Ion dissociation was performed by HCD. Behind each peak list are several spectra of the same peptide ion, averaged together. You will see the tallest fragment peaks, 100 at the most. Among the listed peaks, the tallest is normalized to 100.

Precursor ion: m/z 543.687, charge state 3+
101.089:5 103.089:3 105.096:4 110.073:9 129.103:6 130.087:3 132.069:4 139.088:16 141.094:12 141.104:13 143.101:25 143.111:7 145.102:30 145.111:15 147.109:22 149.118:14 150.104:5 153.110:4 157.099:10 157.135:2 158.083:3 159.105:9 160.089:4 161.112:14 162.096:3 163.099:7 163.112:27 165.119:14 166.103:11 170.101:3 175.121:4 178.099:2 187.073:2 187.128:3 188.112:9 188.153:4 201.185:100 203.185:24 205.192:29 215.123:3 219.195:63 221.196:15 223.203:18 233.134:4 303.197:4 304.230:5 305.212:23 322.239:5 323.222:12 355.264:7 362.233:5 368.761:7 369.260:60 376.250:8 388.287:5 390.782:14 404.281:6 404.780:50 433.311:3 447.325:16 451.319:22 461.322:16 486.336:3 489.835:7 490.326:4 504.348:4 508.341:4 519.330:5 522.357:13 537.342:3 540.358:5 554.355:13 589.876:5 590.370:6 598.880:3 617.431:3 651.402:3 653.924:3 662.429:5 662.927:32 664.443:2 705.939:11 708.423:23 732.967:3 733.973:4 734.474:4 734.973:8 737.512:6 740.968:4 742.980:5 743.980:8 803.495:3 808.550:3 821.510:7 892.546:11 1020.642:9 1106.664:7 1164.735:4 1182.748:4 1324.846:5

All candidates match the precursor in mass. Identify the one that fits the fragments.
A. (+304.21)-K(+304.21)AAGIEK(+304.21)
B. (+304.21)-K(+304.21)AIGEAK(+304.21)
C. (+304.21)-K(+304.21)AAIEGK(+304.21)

Option: B; peptide: (+304.21)-K(+304.21)AIGEAK(+304.21). A count of matched b and y ions gives 8 for A, 14 for B and 9 for C.

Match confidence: 0.99
Fragment annotation:
305.212 → cleaved tag
369.260 → b1^2
404.780 → b2^2
433.311 → y1-18
451.319 → y1
461.322 → b3^2
489.835 → b4^2
504.348 → y2-18
522.357 → y2
554.355 → b5^2
589.876 → b6^2
590.370 → b6^2+i
651.402 → y3
708.423 → y4
737.512 → b1
803.495 → y5-18
808.550 → b2
821.510 → y5
892.546 → y6